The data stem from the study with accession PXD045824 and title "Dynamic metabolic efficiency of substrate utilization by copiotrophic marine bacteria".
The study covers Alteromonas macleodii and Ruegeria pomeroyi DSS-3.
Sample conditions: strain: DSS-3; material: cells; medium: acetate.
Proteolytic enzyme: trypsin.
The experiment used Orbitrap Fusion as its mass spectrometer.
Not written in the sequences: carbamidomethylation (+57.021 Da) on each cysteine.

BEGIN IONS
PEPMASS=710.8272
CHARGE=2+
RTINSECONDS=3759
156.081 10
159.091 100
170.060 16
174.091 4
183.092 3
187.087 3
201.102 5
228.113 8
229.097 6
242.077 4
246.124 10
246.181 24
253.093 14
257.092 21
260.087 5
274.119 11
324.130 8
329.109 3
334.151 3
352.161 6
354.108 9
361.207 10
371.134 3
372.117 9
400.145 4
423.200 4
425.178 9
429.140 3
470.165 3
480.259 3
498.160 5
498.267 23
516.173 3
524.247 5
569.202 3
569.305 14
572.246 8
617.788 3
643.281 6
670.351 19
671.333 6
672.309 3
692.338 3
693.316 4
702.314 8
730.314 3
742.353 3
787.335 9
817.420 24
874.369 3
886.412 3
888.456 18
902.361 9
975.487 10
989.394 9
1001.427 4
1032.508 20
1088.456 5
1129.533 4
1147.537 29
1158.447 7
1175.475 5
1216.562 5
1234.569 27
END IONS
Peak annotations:
246.18 y(2)
361.21 y(3)
498.27 y(4)
569.31 y(5)
670.35 y(6)
817.42 y(7)
888.46 y(8)
975.49 y(9)
1032.51 y(10)
1147.54 y(11)
1234.57 y(12)
617.79 y(12)²⁺
274.12 b(2)
1175.48 b(11)
480.26 y(4)-H2O
1129.53 y(11)-H2O
1216.56 y(12)-H2O
371.13 b(3)-H2O
246.12 a(2)
702.31 parent-NH3²⁺
242.08 internal SDG-H2O
253.09 internal HD
260.09 internal SDG
324.13 internal AHD
352.16 internal HDV
423.20 internal AHDV
425.18 internal TAHD
159.09 imm. W
Putative peptide: WSDGSAFTAHDVK
How sure: very high, 99%
Modified residues: none | Formula: C63H89N17O21 | Calculated mass: 1419.6419 Da | Mass error: -1.4 ppm | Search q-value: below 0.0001 | Source protein: Peptide/opine/nickel uptake family ABC transporter, periplasmic substrate-binding protein (SPO2814, Q5LPN4) | Organism: Ruegeria pomeroyi | Measured neutral mass: 1419.640 Da | Order not fixed by the main ion series: V12-K13